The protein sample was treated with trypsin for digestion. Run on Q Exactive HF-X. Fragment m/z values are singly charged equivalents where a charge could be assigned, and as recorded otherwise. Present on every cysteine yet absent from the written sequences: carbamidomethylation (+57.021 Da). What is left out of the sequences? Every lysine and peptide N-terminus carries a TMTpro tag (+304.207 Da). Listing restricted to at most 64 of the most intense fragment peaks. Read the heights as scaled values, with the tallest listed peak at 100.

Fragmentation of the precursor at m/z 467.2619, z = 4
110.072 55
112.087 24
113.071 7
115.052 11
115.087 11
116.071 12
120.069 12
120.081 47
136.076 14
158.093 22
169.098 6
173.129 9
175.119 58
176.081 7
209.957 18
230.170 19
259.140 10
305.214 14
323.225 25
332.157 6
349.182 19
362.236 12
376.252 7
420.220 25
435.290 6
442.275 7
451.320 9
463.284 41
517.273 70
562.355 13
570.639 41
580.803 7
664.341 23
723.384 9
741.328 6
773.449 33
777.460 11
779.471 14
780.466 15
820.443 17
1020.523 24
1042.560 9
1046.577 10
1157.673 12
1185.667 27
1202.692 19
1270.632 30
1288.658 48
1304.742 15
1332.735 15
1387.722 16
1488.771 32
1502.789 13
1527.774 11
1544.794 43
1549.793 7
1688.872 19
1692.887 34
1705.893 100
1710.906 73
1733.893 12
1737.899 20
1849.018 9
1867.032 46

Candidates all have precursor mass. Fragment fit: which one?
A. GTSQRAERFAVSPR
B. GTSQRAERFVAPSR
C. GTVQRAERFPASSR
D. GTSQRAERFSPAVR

C
Number of matched b and y ions: 3 for A, 3 for B, 12 for C and 4 for D.

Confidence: confident, 99%
Annotated peaks: y5 = 517.273; y1 = 175.119; Imm-F = 120.081; b2 = 463.284; b8-NH3 = 1185.667; y4 = 420.220; Imm-R-NH3 = 112.087; y9 = 1020.523; y6 = 664.341; y1-NH3 = 158.093; b8 = 1202.692; y3 = 349.182; y7 = 820.443; b9-NH3 = 1332.735; whole tag = 305.214; b3 = 562.355; b1 = 362.236; y5++ = 259.140; y3-NH3 = 332.157; a2 = 435.290